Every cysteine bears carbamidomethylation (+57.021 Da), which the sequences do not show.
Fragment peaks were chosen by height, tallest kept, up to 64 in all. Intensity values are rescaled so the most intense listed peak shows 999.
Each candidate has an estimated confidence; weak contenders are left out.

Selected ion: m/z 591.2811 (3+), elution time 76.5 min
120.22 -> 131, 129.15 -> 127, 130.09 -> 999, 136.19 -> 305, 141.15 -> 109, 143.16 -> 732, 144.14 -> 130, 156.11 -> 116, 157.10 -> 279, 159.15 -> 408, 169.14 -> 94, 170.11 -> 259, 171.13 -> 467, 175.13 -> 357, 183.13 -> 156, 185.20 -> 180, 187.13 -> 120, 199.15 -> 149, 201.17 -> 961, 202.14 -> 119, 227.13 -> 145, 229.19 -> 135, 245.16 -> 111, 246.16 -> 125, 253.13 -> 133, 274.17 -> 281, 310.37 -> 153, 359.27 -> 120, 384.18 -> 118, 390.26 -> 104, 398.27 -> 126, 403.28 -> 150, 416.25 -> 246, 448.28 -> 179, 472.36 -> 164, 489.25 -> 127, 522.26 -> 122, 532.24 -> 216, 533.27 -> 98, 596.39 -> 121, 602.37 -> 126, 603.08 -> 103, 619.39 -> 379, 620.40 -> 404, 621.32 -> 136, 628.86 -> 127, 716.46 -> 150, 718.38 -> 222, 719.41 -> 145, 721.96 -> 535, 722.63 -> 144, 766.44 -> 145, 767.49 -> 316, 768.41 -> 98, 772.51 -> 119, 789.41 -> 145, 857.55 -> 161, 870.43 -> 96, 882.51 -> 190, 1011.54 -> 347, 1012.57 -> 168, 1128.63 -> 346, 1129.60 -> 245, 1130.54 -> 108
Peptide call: DLYDHPEIAWEEVR
Est. probability: 99%
Competing matches: none
Modified residues: none
Calculated monoisotopic mass: 1770.8213 Da
Mass error: +0.1 ppm
Explained intensity: 32%
Bond coverage: 9 of 13
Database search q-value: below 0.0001
Taxon: Mycolicibacterium smegmatis
Order not fixed by the main ion series: D1-L2, Y3-H5, P6-E7
Peak annotations:
mz,ion
175.13,y1
274.17,y2
403.28,y3
532.24,y4
718.38,y5
789.41,y6
1128.63,y9
772.51,y12^2
229.19,b2
870.43,b7
157.10,y1-H2O
489.25,b4-H2O
201.17,a2
136.19,Y immonium
159.15,W immonium
533.27,y4 M+1
1129.60,y9 M+1

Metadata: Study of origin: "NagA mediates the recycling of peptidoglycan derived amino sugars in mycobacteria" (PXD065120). Taxonomy: Mycolicibacterium smegmatis. The proteins had been digested by trypsin. Instrument | Orbitrap Fusion. MS2 resolution: low (0.5 m/z tolerance).